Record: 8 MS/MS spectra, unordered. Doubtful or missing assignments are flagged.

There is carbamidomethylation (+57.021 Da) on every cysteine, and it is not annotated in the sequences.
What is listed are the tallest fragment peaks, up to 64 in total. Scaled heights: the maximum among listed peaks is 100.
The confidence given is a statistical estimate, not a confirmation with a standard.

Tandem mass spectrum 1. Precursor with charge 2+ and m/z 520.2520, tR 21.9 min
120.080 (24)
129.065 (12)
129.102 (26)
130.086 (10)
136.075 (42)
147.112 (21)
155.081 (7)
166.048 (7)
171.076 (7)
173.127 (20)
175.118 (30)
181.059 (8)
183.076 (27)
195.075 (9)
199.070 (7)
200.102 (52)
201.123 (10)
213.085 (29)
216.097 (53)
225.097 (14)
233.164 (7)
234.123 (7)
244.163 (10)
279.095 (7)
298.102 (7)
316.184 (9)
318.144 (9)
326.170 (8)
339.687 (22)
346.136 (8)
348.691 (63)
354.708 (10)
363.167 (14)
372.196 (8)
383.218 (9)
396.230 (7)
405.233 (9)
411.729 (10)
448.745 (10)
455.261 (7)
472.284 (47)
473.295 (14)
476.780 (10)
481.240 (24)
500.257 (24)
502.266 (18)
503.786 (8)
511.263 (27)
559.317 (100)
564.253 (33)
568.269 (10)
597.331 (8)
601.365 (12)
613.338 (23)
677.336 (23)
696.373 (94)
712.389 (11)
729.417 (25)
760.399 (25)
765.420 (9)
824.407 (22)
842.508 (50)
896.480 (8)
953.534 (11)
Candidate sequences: {"TNFLQNM[+15.9949]R": "65%", "other": "35%"}
Assigned peaks:
120.080 (24) (immonium F)
129.065 (12) (none)
129.102 (26) (none)
130.086 (10) (none)
136.075 (42) (none)
147.112 (21) (none)
155.081 (7) (none)
166.048 (7) (none)
171.076 (7) (none)
173.127 (20) (none)
175.118 (30) (y1)
181.059 (8) (none)
183.076 (27) (none)
195.075 (9) (none)
199.070 (7) (b2-NH3)
200.102 (52) (none)
201.123 (10) (none)
213.085 (29) (none)
216.097 (53) (b2)
225.097 (14) (none)
233.164 (7) (none)
234.123 (7) (none)
244.163 (10) (none)
279.095 (7) (none)
298.102 (7) (none)
316.184 (9) (none)
318.144 (9) (none)
326.170 (8) (none)
339.687 (22) (none)
346.136 (8) (b3-NH3)
348.691 (63) (none)
354.708 (10) (none)
363.167 (14) (b3)
372.196 (8) (y3-CH4SO)
383.218 (9) (none)
396.230 (7) (none)
405.233 (9) (none)
411.729 (10) (none)
448.745 (10) (none)
455.261 (7) (none)
472.284 (47) (none)
473.295 (14) (none)
476.780 (10) (none)
481.240 (24) (none)
500.257 (24) (y4-CH4SO)
502.266 (18) (none)
503.786 (8) (none)
511.263 (27) (none)
559.317 (100) (none)
564.253 (33) (y4)
568.269 (10) (none)
597.331 (8) (none)
601.365 (12) (none)
613.338 (23) (y5-CH4SO)
677.336 (23) (y5)
696.373 (94) (none)
712.389 (11) (none)
729.417 (25) (none)
760.399 (25) (none)
765.420 (9) (none)
824.407 (22) (y6)
842.508 (50) (none)
896.480 (8) (none)
953.534 (11) (none)

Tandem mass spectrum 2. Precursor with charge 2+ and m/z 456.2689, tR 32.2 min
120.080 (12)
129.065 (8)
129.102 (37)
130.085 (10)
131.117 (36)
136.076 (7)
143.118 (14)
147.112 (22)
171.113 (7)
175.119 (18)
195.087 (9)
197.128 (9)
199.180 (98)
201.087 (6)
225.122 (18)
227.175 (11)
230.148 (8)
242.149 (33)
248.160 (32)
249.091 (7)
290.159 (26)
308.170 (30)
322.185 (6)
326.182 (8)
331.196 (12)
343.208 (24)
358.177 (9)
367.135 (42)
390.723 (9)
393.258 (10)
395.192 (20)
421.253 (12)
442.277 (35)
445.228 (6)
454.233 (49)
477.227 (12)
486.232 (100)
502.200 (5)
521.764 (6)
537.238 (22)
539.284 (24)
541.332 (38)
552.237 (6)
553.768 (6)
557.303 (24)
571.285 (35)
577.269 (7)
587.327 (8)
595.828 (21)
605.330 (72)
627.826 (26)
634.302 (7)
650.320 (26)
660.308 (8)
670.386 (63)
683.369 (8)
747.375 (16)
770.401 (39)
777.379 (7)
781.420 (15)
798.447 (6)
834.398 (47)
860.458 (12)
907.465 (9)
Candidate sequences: {"LQLDVPAR": "98%"}
Assigned peaks:
120.080 (12) (none)
129.065 (8) (none)
129.102 (37) (none)
130.085 (10) (none)
131.117 (36) (none)
136.076 (7) (none)
143.118 (14) (none)
147.112 (22) (none)
171.113 (7) (none)
175.119 (18) (y1)
195.087 (9) (none)
197.128 (9) (none)
199.180 (98) (none)
201.087 (6) (none)
225.122 (18) (b2-NH3)
227.175 (11) (none)
230.148 (8) (none)
242.149 (33) (b2)
248.160 (32) (none)
249.091 (7) (none)
290.159 (26) (none)
308.170 (30) (none)
322.185 (6) (none)
326.182 (8) (y3-NH3)
331.196 (12) (none)
343.208 (24) (y3)
358.177 (9) (none)
367.135 (42) (none)
390.723 (9) (y7-H2O(2+))
393.258 (10) (none)
395.192 (20) (none)
421.253 (12) (none)
442.277 (35) (y4)
445.228 (6) (none)
454.233 (49) (none)
477.227 (12) (none)
486.232 (100) (none)
502.200 (5) (none)
521.764 (6) (none)
537.238 (22) (none)
539.284 (24) (none)
541.332 (38) (none)
552.237 (6) (none)
553.768 (6) (none)
557.303 (24) (y5)
571.285 (35) (none)
577.269 (7) (none)
587.327 (8) (none)
595.828 (21) (none)
605.330 (72) (none)
627.826 (26) (none)
634.302 (7) (none)
650.320 (26) (none)
660.308 (8) (none)
670.386 (63) (y6)
683.369 (8) (none)
747.375 (16) (none)
770.401 (39) (none)
777.379 (7) (none)
781.420 (15) (y7-NH3)
798.447 (6) (y7)
834.398 (47) (none)
860.458 (12) (none)
907.465 (9) (none)

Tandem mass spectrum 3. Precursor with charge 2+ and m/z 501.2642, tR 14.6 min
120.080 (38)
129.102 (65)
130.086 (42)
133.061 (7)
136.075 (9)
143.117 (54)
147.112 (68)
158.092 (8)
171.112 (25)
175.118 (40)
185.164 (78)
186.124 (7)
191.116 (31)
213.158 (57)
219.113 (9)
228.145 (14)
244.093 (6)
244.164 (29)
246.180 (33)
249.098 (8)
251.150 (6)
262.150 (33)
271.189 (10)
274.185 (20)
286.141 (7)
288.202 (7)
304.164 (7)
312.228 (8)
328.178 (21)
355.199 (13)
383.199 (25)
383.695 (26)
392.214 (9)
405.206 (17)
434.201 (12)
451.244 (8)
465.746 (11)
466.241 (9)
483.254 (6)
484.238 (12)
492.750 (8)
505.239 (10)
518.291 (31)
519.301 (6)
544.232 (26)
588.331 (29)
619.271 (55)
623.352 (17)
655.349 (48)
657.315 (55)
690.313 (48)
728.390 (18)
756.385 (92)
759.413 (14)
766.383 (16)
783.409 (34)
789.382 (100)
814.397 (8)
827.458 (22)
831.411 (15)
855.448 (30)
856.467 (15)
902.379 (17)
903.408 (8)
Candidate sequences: {"AFQHLTER": "95%"}
Assigned peaks:
120.080 (38) (immonium F)
129.102 (65) (none)
130.086 (42) (none)
133.061 (7) (none)
136.075 (9) (none)
143.117 (54) (none)
147.112 (68) (none)
158.092 (8) (y1-NH3)
171.112 (25) (none)
175.118 (40) (y1)
185.164 (78) (none)
186.124 (7) (none)
191.116 (31) (a2)
213.158 (57) (none)
219.113 (9) (b2)
228.145 (14) (none)
244.093 (6) (none)
244.164 (29) (none)
246.180 (33) (none)
249.098 (8) (none)
251.150 (6) (none)
262.150 (33) (none)
271.189 (10) (none)
274.185 (20) (none)
286.141 (7) (none)
288.202 (7) (none)
304.164 (7) (y2)
312.228 (8) (none)
328.178 (21) (y5(2+))
355.199 (13) (none)
383.199 (25) (y6-H2O(2+))
383.695 (26) (y6-NH3(2+))
392.214 (9) (y6(2+))
405.206 (17) (y3)
434.201 (12) (none)
451.244 (8) (none)
465.746 (11) (y7(2+))
466.241 (9) (none)
483.254 (6) (none)
484.238 (12) (b4)
492.750 (8) (precursor-NH3(2+))
505.239 (10) (none)
518.291 (31) (y4)
519.301 (6) (none)
544.232 (26) (none)
588.331 (29) (none)
619.271 (55) (none)
623.352 (17) (none)
655.349 (48) (y5)
657.315 (55) (none)
690.313 (48) (none)
728.390 (18) (none)
756.385 (92) (none)
759.413 (14) (none)
766.383 (16) (y6-NH3)
783.409 (34) (y6)
789.382 (100) (none)
814.397 (8) (none)
827.458 (22) (none)
831.411 (15) (none)
855.448 (30) (none)
856.467 (15) (none)
902.379 (17) (none)
903.408 (8) (none)

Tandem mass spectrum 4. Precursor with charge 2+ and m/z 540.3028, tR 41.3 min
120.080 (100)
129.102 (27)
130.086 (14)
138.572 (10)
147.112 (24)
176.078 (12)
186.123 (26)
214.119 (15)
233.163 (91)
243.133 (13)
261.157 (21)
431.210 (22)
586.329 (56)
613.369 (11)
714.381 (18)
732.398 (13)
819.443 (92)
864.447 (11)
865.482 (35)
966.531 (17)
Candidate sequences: not identified

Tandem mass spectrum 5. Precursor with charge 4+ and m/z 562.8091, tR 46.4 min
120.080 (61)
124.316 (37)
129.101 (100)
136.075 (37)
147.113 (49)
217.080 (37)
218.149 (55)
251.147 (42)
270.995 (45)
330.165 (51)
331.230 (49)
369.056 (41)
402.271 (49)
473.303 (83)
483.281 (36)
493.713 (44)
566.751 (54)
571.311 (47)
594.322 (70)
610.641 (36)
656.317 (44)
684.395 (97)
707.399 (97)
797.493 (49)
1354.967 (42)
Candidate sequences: {"IHLTEIIDKISPDDGQAAIAK": "90%"}
Assigned peaks:
120.080 (61) (none)
124.316 (37) (none)
129.101 (100) (y1-H2O)
136.075 (37) (none)
147.113 (49) (y1)
217.080 (37) (none)
218.149 (55) (y2)
251.147 (42) (b2)
270.995 (45) (none)
330.165 (51) (none)
331.230 (49) (y3)
369.056 (41) (none)
402.271 (49) (y4)
473.303 (83) (y5)
483.281 (36) (none)
493.713 (44) (none)
566.751 (54) (none)
571.311 (47) (none)
594.322 (70) (b5)
610.641 (36) (none)
656.317 (44) (none)
684.395 (97) (none)
707.399 (97) (b6)
797.493 (49) (none)
1354.967 (42) (none)

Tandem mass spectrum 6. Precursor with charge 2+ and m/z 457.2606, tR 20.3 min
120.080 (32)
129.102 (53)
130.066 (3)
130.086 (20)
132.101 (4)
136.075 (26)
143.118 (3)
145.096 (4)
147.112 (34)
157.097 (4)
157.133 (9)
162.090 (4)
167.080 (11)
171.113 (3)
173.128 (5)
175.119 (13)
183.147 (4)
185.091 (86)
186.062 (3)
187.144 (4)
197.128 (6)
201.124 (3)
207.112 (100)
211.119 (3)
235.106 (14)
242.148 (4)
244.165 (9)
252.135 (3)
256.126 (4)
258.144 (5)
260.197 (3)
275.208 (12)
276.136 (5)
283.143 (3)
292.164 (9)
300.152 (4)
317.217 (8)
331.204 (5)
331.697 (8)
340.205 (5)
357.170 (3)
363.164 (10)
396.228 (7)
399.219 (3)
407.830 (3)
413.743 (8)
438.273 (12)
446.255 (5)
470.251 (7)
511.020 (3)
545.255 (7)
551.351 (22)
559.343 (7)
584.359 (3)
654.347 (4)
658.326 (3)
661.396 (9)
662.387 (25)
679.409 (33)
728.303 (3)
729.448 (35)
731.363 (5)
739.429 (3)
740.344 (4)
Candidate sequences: {"SFQLYKK": "95%"}
Assigned peaks:
120.080 (32) (immonium F)
129.102 (53) (y1-H2O)
130.066 (3) (none)
130.086 (20) (y1-NH3)
132.101 (4) (none)
136.075 (26) (immonium Y)
143.118 (3) (none)
145.096 (4) (none)
147.112 (34) (y1)
157.097 (4) (none)
157.133 (9) (none)
162.090 (4) (none)
167.080 (11) (none)
171.113 (3) (none)
173.128 (5) (none)
175.119 (13) (none)
183.147 (4) (none)
185.091 (86) (none)
186.062 (3) (none)
187.144 (4) (none)
197.128 (6) (none)
201.124 (3) (none)
207.112 (100) (a2)
211.119 (3) (none)
235.106 (14) (b2)
242.148 (4) (internal QL)
244.165 (9) (none)
252.135 (3) (none)
256.126 (4) (none)
258.144 (5) (none)
260.197 (3) (none)
275.208 (12) (y2)
276.136 (5) (none)
283.143 (3) (none)
292.164 (9) (internal YK)
300.152 (4) (none)
317.217 (8) (none)
331.204 (5) (none)
331.697 (8) (y5-NH3(2+))
340.205 (5) (y5(2+))
357.170 (3) (none)
363.164 (10) (b3)
396.228 (7) (none)
399.219 (3) (none)
407.830 (3) (none)
413.743 (8) (y6(2+))
438.273 (12) (y3)
446.255 (5) (none)
470.251 (7) (none)
511.020 (3) (none)
545.255 (7) (none)
551.351 (22) (y4)
559.343 (7) (none)
584.359 (3) (none)
654.347 (4) (none)
658.326 (3) (none)
661.396 (9) (none)
662.387 (25) (y5-NH3)
679.409 (33) (y5)
728.303 (3) (none)
729.448 (35) (none)
731.363 (5) (none)
739.429 (3) (none)
740.344 (4) (none)

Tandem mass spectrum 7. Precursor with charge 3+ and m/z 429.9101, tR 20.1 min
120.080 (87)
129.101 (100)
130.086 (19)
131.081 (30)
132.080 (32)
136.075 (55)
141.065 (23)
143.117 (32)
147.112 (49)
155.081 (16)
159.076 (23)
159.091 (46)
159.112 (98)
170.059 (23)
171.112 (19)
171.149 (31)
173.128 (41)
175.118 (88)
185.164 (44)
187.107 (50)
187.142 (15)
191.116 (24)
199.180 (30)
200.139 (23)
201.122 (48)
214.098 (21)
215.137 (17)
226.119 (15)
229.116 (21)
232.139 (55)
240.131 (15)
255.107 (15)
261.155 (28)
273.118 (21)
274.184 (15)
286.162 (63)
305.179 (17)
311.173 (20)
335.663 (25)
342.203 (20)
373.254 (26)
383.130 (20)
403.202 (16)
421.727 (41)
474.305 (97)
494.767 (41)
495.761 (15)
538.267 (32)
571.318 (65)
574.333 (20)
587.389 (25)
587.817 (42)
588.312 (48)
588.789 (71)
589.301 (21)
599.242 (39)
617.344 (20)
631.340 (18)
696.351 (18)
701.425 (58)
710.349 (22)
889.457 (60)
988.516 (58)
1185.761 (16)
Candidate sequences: unknown

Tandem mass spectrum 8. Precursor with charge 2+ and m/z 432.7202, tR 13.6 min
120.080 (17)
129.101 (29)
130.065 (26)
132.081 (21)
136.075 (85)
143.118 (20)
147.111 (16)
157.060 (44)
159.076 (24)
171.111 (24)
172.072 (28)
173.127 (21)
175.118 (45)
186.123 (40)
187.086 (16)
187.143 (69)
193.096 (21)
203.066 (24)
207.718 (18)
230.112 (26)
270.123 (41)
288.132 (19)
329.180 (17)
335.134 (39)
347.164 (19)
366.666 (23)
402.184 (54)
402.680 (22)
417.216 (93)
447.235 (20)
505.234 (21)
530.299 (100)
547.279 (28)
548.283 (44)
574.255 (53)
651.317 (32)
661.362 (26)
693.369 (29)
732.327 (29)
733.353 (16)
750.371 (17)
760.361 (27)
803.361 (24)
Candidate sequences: {"NGYIGNAR": "80%", "other": "20%"}
Assigned peaks:
120.080 (17) (none)
129.101 (29) (none)
130.065 (26) (none)
132.081 (21) (none)
136.075 (85) (immonium Y)
143.118 (20) (none)
147.111 (16) (none)
157.060 (44) (none)
159.076 (24) (none)
171.111 (24) (none)
172.072 (28) (b2)
173.127 (21) (none)
175.118 (45) (y1)
186.123 (40) (none)
187.086 (16) (none)
187.143 (69) (none)
193.096 (21) (none)
203.066 (24) (none)
207.718 (18) (none)
230.112 (26) (none)
270.123 (41) (none)
288.132 (19) (none)
329.180 (17) (none)
335.134 (39) (b3)
347.164 (19) (none)
366.666 (23) (none)
402.184 (54) (none)
402.680 (22) (none)
417.216 (93) (y4)
447.235 (20) (none)
505.234 (21) (b5)
530.299 (100) (y5)
547.279 (28) (none)
548.283 (44) (none)
574.255 (53) (none)
651.317 (32) (none)
661.362 (26) (none)
693.369 (29) (y6)
732.327 (29) (none)
733.353 (16) (y7-NH3)
750.371 (17) (none)
760.361 (27) (none)
803.361 (24) (none)

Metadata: The sample was sourced from Caenorhabditis elegans. Conditions of this sample: material: embryos; treatment: heat stress (26 °C); extract: GFP-Trap immunoprecipitation. Proteins were proteolysed with trypsin. Instrument: Orbitrap Exploris 480 (fragmentation by HCD).